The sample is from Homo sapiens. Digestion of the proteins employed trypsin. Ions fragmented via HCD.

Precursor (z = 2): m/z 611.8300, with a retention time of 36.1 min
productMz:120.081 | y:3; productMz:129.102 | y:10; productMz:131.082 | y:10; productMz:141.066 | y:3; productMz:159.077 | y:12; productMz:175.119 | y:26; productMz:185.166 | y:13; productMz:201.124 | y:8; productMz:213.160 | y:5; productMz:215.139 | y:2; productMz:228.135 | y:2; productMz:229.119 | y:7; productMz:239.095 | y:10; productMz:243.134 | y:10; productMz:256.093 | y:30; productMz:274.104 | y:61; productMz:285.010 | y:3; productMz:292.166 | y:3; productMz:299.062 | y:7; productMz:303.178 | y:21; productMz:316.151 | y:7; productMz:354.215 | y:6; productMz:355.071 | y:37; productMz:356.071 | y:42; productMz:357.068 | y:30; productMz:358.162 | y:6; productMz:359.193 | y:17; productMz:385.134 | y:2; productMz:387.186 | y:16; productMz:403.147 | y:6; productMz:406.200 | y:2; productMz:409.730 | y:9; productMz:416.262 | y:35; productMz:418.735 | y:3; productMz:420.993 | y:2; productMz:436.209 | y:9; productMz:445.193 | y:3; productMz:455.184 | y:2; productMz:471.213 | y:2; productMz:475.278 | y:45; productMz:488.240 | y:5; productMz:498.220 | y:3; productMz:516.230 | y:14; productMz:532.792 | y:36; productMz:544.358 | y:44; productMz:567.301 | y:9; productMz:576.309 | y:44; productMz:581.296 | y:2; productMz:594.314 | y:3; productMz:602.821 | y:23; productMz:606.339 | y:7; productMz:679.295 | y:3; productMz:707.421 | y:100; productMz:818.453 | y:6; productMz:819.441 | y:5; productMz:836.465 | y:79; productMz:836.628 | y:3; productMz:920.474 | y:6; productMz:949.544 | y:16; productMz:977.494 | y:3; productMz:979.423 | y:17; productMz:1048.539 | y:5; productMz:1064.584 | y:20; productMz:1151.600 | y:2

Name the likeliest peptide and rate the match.
ASDLEYKIQR
Assignment confidence: 99%

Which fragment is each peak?
  131.082 a2
  141.066 b2-H2O
  159.077 b2
  175.119 y1
  201.124 internal DL-CO
  215.139 internal LE-CO
  229.119 internal DL
  243.134 internal LE
  256.093 b3-H2O
  274.104 b3
  292.166 internal YK
  303.178 y2
  316.151 internal SDL
  354.215 y5++
  358.162 internal DLE
  359.193 a4
  387.186 b4
  406.200 internal LEY
  409.730 y6-H2O++
  416.262 y3
  418.735 y6++
  445.193 internal SDLE
  475.278 y7++
  498.220 b5-H2O
  516.230 b5
  532.792 y8++
  544.358 y4
  567.301 y9-H2O++
  576.309 y9++
  602.821 precursor-H2O++
  679.295 b6
  707.421 y5
  818.453 y6-H2O
  819.441 y6-NH3
  836.465 y6
  920.474 b8
  949.544 y7
  1048.539 b9
  1064.584 y8
  1151.600 y9

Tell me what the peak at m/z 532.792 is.
m/z 532.792 is identified as y8++, representing the last 8 residues (DLEYKIQR), charge 2+.

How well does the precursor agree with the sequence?
Computed m/z 611.8250, giving +8.3 ppm error.

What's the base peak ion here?
That peak, m/z 707.421, is y5: the last 5 residues (YKIQR), charge 1+.

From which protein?
U3 small nucleolar RNA-associated protein 6 homolog (UTP6, Q9NYH9), residues 37 to 46.